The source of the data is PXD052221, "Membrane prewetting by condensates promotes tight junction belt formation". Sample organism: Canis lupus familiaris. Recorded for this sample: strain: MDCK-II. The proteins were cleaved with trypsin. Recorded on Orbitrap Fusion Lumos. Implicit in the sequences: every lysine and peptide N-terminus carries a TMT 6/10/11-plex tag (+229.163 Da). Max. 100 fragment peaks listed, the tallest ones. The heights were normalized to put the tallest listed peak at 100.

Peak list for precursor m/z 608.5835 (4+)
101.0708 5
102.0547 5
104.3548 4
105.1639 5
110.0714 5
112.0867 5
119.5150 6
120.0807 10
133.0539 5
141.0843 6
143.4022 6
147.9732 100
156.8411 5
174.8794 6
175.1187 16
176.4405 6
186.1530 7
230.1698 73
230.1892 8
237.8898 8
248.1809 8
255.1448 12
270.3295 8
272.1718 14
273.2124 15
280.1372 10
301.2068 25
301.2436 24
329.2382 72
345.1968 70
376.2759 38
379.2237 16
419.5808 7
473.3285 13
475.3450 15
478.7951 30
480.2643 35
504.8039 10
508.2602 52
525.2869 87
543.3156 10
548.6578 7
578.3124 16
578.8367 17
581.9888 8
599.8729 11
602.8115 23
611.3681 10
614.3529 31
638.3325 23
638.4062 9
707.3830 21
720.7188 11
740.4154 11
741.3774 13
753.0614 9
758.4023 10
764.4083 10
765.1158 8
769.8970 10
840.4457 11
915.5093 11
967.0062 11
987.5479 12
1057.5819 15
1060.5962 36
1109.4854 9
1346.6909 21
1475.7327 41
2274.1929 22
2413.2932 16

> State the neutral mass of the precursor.
2430.305 Da, obtained as 4 × (m/z − 1.00728).

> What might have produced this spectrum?
LREEFNGEAAEAQQKPR
Est. probability: 0.99

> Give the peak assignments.
101.07 is Q immonium, 102.05 is E immonium, 112.09 is R-17 immonium, 120.08 is F immonium, 175.12 is y1, 230.17 is intact tag, 255.14 is y2-17, 272.17 is y2, 379.22 is b4(2+), 478.80 is y6(2+), 543.32 is y7(2+), 578.84 is y8(2+), 602.81 is b8(2+), 611.37 is b3-17, 614.35 is y9(2+), 638.33 is b9(2+), 707.38 is y11(2+), 720.72 is b15(3+), 740.42 is b4-17, 764.41 is y12(2+), 1346.69 is b10, 1475.73 is b11

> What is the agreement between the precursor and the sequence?
Expected m/z 608.5828; deviation +1.1 ppm.